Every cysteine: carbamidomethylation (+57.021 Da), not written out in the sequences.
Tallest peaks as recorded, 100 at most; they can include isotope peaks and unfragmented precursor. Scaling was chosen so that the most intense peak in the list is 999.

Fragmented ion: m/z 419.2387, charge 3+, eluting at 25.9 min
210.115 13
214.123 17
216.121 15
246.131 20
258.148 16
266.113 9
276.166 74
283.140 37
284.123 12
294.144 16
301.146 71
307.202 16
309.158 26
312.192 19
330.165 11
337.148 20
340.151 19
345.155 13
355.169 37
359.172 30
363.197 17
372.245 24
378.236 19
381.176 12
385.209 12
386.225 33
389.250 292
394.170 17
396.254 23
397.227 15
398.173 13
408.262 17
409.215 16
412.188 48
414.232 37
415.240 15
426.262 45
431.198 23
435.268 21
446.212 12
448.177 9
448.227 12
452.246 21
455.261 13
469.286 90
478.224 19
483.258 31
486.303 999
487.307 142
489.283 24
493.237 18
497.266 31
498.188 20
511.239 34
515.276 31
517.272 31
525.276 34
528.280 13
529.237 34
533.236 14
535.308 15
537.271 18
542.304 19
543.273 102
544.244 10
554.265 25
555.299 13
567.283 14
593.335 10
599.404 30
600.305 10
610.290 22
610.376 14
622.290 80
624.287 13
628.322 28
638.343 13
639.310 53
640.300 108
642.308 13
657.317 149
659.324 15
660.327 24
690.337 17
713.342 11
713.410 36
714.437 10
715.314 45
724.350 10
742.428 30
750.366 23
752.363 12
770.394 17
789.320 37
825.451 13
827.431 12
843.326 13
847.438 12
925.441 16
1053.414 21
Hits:
- GKDLENLPITR (very high)
Modified residues: none | Precursor error: +0.9 ppm | Bonds covered: 7 of 10 | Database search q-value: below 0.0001 | Source protein: TonB-linked outer membrane protein, SusC/RagA family (SAMN05444388_101374, A0A1M5GE35) | Position in protein: 127-137 | Protein's organism: Flavobacterium johnsoniae | Observed mass: 1254.694 Da | Order taken from the database: G1-D3, T10-R11
Peak assignments:
mz,ion
276.166,y2
389.250,y3
486.303,y4
301.146,b3
414.232,b4
543.273,b5
657.317,b6
770.394,b7
469.286,y4-NH3
825.451,y7-NH3
283.140,b3-H2O
284.123,b3-NH3
525.276,b5-H2O
639.310,b6-H2O
640.300,b6-NH3
515.276,a5
312.192,int. PIT
487.307,y4 iso1

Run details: The biological source of the sample is Flavobacterium johnsoniae. Proteins were digested with trypsin. Recorded on timsTOF Pro.